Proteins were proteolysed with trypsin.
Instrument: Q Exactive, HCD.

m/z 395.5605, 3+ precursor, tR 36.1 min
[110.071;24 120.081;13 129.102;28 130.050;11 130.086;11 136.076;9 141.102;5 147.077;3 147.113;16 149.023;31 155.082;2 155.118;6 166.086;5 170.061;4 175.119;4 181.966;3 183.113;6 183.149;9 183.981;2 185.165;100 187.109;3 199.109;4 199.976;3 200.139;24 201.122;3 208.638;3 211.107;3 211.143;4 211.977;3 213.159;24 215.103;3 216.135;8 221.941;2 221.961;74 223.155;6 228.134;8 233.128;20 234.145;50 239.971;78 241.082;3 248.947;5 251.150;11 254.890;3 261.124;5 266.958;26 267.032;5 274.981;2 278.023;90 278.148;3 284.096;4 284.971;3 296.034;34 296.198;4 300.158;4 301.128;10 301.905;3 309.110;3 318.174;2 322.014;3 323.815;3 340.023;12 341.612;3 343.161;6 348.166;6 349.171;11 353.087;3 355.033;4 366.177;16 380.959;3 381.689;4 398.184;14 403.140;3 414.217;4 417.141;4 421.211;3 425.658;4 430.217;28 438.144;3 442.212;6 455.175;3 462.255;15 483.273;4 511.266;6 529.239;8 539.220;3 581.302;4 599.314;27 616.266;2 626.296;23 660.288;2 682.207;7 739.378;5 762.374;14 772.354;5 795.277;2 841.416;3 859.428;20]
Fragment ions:
imm. H	110.071
y1-H2O	129.102
y1-NH3	130.086
imm. Y	136.076
y1	147.113
y3-H2O²⁺	166.086
a2	185.165
b2	213.159
y2-H2O	216.135
y2	234.145
y5²⁺	300.158
y3	349.171
int(HLD)	366.177
y6²⁺	381.689
int(PYH)	398.184
y7-H2O²⁺	421.211
y7²⁺	430.217
y4	462.255
int(LPYH)	511.266
int(YHLD)	529.239
y5-H2O	581.302
y5	599.314
int(PYHLD)	626.296
y6	762.374
y7-H2O	841.416
y7	859.428
ID: LVLPYHLDSK, 99%
Elemental formula: C56H89N13O15 | Precursor error: -0.4 ppm | Matched intensity: 42% | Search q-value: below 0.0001 | Neutral mass: 1183.660 Da | Stretches of unproven order: L1-V2